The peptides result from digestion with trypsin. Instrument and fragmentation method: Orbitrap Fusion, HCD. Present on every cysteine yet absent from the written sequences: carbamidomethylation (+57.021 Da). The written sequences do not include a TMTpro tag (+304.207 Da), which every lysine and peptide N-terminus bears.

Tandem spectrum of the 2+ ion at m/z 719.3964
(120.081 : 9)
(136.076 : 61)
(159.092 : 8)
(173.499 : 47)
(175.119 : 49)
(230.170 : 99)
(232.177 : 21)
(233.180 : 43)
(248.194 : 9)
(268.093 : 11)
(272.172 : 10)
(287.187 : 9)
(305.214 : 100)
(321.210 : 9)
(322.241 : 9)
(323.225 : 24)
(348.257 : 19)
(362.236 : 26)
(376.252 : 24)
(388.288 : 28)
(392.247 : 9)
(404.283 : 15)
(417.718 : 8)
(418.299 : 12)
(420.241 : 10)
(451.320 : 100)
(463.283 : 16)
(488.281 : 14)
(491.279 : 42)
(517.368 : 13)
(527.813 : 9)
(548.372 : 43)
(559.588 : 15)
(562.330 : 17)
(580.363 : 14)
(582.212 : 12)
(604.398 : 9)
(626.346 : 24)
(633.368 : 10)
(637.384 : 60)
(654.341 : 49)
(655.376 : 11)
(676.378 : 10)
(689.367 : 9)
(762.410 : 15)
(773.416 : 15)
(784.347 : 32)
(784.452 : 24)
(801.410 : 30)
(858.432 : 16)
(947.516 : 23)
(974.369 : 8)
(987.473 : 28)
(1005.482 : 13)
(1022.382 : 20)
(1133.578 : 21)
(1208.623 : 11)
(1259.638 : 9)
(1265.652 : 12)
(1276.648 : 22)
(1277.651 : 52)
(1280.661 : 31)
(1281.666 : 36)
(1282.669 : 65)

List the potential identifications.
* GEYFGEK (confidence 99%)

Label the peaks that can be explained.
120.081 Imm-F, 136.076 Imm-Y, 305.214 whole tag, 362.236 b1, 451.320 y1, 463.283 a2, 491.279 b2, 580.363 y2, 626.346 a3, 637.384 y3, 654.341 b3, 773.416 a4, 784.452 y4, 801.410 b4, 858.432 b5, 947.516 y5, 987.473 b6